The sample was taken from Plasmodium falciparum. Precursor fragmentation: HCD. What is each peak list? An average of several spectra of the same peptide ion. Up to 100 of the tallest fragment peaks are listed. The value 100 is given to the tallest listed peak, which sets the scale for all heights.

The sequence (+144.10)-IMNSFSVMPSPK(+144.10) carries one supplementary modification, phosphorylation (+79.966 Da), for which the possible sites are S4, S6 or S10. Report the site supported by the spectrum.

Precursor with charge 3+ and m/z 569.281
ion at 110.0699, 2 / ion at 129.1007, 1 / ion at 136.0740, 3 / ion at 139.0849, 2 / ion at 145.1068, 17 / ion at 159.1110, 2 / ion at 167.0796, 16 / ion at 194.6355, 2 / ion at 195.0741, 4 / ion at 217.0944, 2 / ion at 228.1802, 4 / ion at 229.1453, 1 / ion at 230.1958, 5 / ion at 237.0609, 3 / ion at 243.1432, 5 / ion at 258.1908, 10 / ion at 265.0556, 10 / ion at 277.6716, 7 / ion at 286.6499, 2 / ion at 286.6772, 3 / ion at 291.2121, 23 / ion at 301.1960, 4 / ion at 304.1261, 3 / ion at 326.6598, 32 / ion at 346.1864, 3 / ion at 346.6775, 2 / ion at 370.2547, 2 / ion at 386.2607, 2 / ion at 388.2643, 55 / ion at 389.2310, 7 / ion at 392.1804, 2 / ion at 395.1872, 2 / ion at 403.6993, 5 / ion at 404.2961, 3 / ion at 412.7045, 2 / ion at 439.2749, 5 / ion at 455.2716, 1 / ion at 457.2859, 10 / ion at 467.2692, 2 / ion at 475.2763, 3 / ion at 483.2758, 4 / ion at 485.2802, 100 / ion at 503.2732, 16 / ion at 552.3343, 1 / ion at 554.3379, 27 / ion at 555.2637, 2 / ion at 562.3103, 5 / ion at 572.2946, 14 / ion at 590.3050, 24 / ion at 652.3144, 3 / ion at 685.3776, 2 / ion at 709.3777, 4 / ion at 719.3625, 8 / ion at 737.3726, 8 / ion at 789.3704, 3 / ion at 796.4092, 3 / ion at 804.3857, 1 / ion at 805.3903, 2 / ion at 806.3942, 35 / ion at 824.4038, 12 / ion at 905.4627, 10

The site is S10, that is, (+144.10)-IMNSFSVMPS(+79.97)PK(+144.10). The ions y(4)++ at 326.6598, y(4) at 652.3144 and b(6) at 824.4038 fit S10 and not S6. There is a fit between y(4)++ at 326.6598, b(4) at 590.3050 and b(6) at 824.4038 and S10, and none between y(4)++ at 326.6598, b(4) at 590.3050 and b(6) at 824.4038 and S4.

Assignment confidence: confident, 99%
Peak assignments: 145.1068 [whole tag], 194.6355 [y(2)++], 229.1453 [y(3)-H3PO4++], 230.1958 [a(1)], 237.0609 [internal-PS(+79.97)-CO], 258.1908 [b(1)], 265.0556 [internal-PS(+79.97)], 277.6716 [y(4)-H3PO4++], 291.2121 [y(1)], 326.6598 [y(4)++], 370.2547 [y(2)-H2O], 388.2643 [y(2)], 389.2310 [b(2)], 392.1804 [y(5)++], 457.2859 [y(3)-H3PO4], 475.2763 [a(3)], 503.2732 [b(3)], 554.3379 [y(4)-H3PO4], 555.2637 [y(3)], 562.3103 [a(4)], 572.2946 [b(4)-H2O], 590.3050 [b(4)], 652.3144 [y(4)], 685.3776 [y(5)-H3PO4], 709.3777 [a(5)], 719.3625 [b(5)-H2O], 737.3726 [b(5)], 796.4092 [a(6)], 806.3942 [b(6)-H2O], 824.4038 [b(6)], 905.4627 [b(7)-H2O]